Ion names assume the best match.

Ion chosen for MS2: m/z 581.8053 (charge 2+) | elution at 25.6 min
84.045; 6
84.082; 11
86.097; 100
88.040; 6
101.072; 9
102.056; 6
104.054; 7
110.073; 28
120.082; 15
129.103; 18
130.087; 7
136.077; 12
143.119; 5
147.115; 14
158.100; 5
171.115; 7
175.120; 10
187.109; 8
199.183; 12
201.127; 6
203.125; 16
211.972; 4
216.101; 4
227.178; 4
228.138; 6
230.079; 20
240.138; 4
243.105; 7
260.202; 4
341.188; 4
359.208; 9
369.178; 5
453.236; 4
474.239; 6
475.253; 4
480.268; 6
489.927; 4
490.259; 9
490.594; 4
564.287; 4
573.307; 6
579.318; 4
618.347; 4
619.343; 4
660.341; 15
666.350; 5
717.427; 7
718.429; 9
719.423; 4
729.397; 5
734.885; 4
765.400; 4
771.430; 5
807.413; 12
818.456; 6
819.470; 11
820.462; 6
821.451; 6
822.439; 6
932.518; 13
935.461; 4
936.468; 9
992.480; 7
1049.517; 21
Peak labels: 86.097: imm(L/I), 1049.517: y(11), 660.341: y(6), 120.082: imm(F), 807.413: y(7), 175.120: y(1), 359.208: y(3), 992.480: y(10), 171.115: b(2), 573.307: y(5), 474.239: y(4), 228.138: b(3), 88.040: imm(D), 143.119: a(2), 935.461: y(9)
First choice: IGGGAFSVDSPR (confidence 99%)
Modifications: none
Mass error: +15.7 ppm
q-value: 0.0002
Protein: Inner nuclear membrane protein Man1 (LEMD3, Q9Y2U8)
Organism: Homo sapiens
Peptide ends: one end was not made by the enzyme
Residues whose order the peaks leave open: G4-A5, S10-P11

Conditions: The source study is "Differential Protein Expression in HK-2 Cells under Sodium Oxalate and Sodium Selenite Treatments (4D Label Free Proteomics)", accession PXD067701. Organism of origin: Homo sapiens. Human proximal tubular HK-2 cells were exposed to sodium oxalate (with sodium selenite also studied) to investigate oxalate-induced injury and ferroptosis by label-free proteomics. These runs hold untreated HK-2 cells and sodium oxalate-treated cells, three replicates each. Experimental condition: strain: HK-2; material: cells. Digestion: trypsin. Instrument: Q Exactive, HCD.